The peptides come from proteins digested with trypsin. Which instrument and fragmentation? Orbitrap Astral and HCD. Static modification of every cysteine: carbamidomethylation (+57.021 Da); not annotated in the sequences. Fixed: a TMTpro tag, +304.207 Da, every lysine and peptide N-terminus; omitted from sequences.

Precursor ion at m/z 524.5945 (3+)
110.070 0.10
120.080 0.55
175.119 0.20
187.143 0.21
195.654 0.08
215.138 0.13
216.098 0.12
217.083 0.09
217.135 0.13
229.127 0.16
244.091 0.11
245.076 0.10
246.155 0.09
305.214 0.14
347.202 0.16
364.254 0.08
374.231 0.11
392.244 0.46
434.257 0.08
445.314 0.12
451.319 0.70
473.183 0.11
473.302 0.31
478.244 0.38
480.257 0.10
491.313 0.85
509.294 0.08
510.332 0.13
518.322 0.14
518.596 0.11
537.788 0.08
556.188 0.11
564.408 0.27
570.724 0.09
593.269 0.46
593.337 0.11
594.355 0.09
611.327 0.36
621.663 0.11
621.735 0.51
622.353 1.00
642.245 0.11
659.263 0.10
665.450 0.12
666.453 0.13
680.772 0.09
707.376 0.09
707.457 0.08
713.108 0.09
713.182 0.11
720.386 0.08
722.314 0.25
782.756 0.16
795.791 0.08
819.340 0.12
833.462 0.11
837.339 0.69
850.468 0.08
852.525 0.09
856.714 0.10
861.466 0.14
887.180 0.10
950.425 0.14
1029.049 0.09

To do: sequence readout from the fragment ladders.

Since the precursor at m/z 524.5945 has charge 3+, its neutral mass is 1570.762 Da.

From the C-terminus, the y series, with water plus one proton (19.018) as its origin:
y1 175.119: +156.101 = R
y2 246.155: +71.036 = A
y3 347.202: +101.047 = T
y4 478.244: +131.042 = M
y5 593.269: +115.025 = D
y6 722.314: +129.045 = E
y7 837.339: +115.025 = D
y8 950.425: +113.086 = L/I
The gap from the last y ion to the whole peptide (MH+) is 621.34, which corresponds to a gap (could be M + W, after taking off the terminal +304.21, in either order)

b-ion ladder, read starting at the N-terminus, from a single proton (1.007):
b1 392.244: +391.237 = S with the terminal +304.21
b2 491.313: +99.069 = V
b3 622.353: +131.040 = M
b5 850.468: +228.115 = a gap (could be D + L/I, or E + V, in either order)

Assigned peptide SVMIDEDMTAR, theoretical mass 1570.766 Da. Note that the steps do not separate L from I.

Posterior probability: 99%
Matched peaks: b3 622.35; b2 491.31; y7 837.34; y5 593.27; b1 392.24; y4 478.24; b2-18 473.30; y6 722.31; y1 175.12; y2-17 229.13; y3 347.20; whole tag 305.21; y8 950.43; int(IDED) 473.18; precursor-18(3+) 518.60; int(DE) 245.08; a3 594.36; y2 246.16; int(DE-28) 217.08; a1 364.25; b5 850.47